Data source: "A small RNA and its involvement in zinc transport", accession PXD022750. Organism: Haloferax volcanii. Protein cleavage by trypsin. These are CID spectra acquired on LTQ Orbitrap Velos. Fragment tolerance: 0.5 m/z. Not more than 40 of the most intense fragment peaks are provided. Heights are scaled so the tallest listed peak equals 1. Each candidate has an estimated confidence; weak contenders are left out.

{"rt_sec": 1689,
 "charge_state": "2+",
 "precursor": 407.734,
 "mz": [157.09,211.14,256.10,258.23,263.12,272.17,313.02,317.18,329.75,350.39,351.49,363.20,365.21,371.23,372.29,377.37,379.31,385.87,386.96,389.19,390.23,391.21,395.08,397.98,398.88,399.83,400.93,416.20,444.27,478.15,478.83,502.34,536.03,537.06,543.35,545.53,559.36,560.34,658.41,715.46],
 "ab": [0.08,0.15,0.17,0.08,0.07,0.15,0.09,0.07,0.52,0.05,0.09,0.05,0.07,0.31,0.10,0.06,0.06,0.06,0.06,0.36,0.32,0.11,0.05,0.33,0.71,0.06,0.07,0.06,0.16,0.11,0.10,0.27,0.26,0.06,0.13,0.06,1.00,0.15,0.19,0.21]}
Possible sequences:
1) VGVGMVPR, probability 99%
Modified residues: none; Molecular formula: C35H63N11O9S; Matched intensity: 60%; Bonds covered: 6 of 7; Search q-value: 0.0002; Observed mass: 813.453 Da; Stretches of unproven order: P7-R8
Peak assignments: [(559.36, "y5+"), (398.88, "prec-H2O++"), (329.75, "y6++"), (371.23, "y3+"), (502.34, "y4+"), (715.46, "y7+"), (658.41, "y6+"), (256.10, "b3+"), (444.27, "b5+"), (272.17, "y2+"), (560.34, "y5+ isotope"), (543.35, "b6+"), (372.29, "y3+ isotope"), (157.09, "b2+"), (416.20, "a5+")]